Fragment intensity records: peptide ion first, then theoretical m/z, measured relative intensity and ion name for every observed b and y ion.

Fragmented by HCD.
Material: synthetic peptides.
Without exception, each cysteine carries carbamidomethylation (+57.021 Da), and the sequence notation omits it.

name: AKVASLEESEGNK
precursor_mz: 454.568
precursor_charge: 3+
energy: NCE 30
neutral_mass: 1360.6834
mz: [147.113,200.139,261.156,267.630,299.208,318.177,370.245,447.220,457.277,534.252,570.361,663.294,699.404,792.337,828.446,992.453]
intensity: [320,190,150,80,100,630,140,290,380,1000,580,880,190,370,60,30]
ann: ["y1","b2","y2","y5++","b3","y3","b4","y4","b5","y5","b6","y6","b7","y7","b8","y9"]

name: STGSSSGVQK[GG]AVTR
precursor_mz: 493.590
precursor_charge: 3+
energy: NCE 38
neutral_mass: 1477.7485
mz: [175.119,189.087,246.108,276.167,375.235,408.738,446.272,458.272,486.783,530.299,573.815,645.842,688.410,816.469,915.537,972.559,1059.591,1146.623]
intensity: [370,370,60,380,420,60,1000,50,50,70,40,50,720,920,220,470,260,70]
ann: ["y1","b2","b3","y2","y3","y6++","y4","y7++","y8++","y9++","y10++","y12++","y5","y6","y7","y8","y9","y10"]

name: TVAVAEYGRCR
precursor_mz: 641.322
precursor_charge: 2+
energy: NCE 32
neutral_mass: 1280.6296
mz: [175.119,201.123,272.160,335.150,356.171,371.229,420.693,442.266,456.211,505.745,541.264,548.272,571.309,590.798,711.336,840.378,911.415,947.495,1010.484,1081.521,1107.525]
intensity: [220,850,1000,100,400,140,60,60,100,220,660,80,30,180,200,130,360,70,130,240,100]
ann: ["y1","b2","b3","y2","y5++","b4","y6++","b5","y7++","y8++","y9++","y4","b6","y10++","y5","y6","y7","b9","y8","y9","b10"]